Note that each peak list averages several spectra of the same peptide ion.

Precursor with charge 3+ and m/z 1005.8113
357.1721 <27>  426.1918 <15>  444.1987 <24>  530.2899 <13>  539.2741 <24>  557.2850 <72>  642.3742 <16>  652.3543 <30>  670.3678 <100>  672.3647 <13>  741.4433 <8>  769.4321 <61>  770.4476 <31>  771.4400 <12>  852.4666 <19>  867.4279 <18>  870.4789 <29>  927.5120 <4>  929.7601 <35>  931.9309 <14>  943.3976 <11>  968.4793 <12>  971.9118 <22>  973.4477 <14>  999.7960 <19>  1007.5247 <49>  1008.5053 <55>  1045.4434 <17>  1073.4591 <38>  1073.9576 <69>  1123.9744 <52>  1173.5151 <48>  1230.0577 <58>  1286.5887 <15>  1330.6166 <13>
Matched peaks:
357.1721	b3
426.1918	b4-H2O
444.1987	b4
539.2741	b5-H2O
557.2850	b5
642.3742	a6
670.3678	b6
741.4433	a7
769.4321	b7
770.4476	b7 isotope
771.4400	b7 2nd isotope
852.4666	b8-H2O
867.4279	y7
870.4789	b8
927.5120	b9
929.7601	y24+++
968.4793	y8
999.7960	parent-H2O+++
1073.4591	y18++
1073.9576	y18++ isotope
1123.9744	y19++
1173.5151	y20++
1230.0577	y21++
1286.5887	y22++
Top hit: VEQSLLVTGFGYEHDDAWTTNMNLFK, fairly confident, 90%
Mods: none | Theoretical neutral mass: 3014.4120 Da | Order not fixed by the main ion series: V1-E2, F10-W18, T20-K26

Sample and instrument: Organism(s): Zea mays. Fragmentation method: CID.